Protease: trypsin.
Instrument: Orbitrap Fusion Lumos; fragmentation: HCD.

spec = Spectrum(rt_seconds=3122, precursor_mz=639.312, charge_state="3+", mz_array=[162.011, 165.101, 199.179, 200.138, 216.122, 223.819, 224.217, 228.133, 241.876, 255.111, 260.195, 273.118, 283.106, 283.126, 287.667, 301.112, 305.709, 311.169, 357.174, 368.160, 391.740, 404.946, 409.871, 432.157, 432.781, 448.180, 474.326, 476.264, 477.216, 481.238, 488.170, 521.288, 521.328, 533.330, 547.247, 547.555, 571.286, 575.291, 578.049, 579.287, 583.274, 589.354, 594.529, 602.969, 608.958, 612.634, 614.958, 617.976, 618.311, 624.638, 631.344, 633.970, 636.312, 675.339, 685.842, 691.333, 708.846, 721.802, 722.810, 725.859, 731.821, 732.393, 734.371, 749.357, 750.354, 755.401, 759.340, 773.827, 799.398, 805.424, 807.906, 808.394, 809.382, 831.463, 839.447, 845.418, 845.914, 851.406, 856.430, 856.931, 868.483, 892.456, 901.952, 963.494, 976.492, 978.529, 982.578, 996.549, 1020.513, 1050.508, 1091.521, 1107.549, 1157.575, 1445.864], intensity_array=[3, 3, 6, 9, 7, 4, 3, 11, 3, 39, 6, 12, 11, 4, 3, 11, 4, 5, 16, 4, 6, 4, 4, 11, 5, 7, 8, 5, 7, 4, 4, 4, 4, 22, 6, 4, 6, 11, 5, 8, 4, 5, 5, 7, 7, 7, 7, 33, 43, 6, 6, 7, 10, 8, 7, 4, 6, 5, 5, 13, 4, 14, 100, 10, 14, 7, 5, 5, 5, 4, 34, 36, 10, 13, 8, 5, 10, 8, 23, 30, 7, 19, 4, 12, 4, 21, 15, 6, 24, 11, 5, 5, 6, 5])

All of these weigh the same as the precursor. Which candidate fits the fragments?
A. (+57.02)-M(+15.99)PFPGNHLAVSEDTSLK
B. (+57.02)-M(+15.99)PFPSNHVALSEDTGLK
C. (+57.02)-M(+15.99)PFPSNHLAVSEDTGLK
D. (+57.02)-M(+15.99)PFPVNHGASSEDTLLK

Option: D; peptide: (+57.02)-M(+15.99)PFPVNHGASSEDTLLK.

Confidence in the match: fairly high, 90%
Interpreted peaks:
  734.37 y14++
  618.31 precursor-CH4SO+++ 13C
  807.91 y15++
  617.98 precursor-CH4SO+++
  856.93 y16++ 13C
  1020.51 y10
  856.43 y16++
  892.46 y8
  725.86 y14-NH3++
  963.49 y9
  636.31 y12++
  474.33 y4
  579.29 y11++
  477.22 b8++
  685.84 y13++
  260.20 y2
  1157.58 y11
  571.29 y16+++
  547.25 b10-H2O++
  799.40 y15-NH3++
  759.34 b6
  721.80 b13++
  589.35 y5
  311.17 internal-PVN
  805.42 y7